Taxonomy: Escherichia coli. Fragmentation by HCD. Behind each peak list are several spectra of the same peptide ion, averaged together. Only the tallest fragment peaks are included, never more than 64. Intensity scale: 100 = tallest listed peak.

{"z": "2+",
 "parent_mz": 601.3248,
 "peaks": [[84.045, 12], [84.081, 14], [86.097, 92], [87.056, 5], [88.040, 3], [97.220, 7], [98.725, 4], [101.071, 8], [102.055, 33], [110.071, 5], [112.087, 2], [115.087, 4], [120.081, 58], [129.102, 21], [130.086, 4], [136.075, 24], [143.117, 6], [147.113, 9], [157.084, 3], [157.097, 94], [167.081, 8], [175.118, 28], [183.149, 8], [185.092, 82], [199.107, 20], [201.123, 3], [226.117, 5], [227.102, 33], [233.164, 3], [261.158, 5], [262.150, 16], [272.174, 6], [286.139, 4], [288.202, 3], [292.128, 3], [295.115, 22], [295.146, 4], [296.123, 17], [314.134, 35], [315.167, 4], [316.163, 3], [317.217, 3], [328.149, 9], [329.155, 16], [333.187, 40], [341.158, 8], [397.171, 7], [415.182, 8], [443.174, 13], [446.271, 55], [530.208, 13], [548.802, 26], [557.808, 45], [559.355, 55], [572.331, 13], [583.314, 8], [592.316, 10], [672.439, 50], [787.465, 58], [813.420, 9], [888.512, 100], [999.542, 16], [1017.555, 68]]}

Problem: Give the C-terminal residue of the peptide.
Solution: R (arginine).

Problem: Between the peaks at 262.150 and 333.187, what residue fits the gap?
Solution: That is a gap of 71.037, so it matches alanine (A) (residue mass 71.037).

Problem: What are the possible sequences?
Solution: SPETDLLLASR
Conf.: 99%

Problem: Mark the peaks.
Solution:
84.045: immonium E-H2O
86.097: immonium L/I
88.040: immonium D
102.055: immonium E
112.087: immonium R-NH3
157.097: a2
167.081: b2-H2O
175.118: y1
185.092: b2
199.107: PE-CO internal
227.102: PE internal
262.150: y2
286.139: a3
296.123: b3-H2O
314.134: b3
316.163: y3-NH3
328.149: PET internal
333.187: y3
397.171: b4-H2O
415.182: b4
443.174: PETD internal
446.271: y4
530.208: b5
548.802: y10-H2O^2
557.808: y10^2
559.355: y5
592.316: p-H2O^2
672.439: y6
787.465: y7
888.512: y8
999.542: y9-H2O
1017.555: y9

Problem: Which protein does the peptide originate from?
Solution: Glycogen synthase (glgA, P0A6U8), residues 254 to 264.

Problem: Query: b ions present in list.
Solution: b2, b3, b4 and b5.

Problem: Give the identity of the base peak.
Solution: m/z: 888.512 | Ion: y8 | Description: the last 8 residues (TDLLLASR), charge 1+

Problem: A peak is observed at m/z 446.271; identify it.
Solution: m/z 446.271: y4, the last 4 residues (LASR), charge 1+.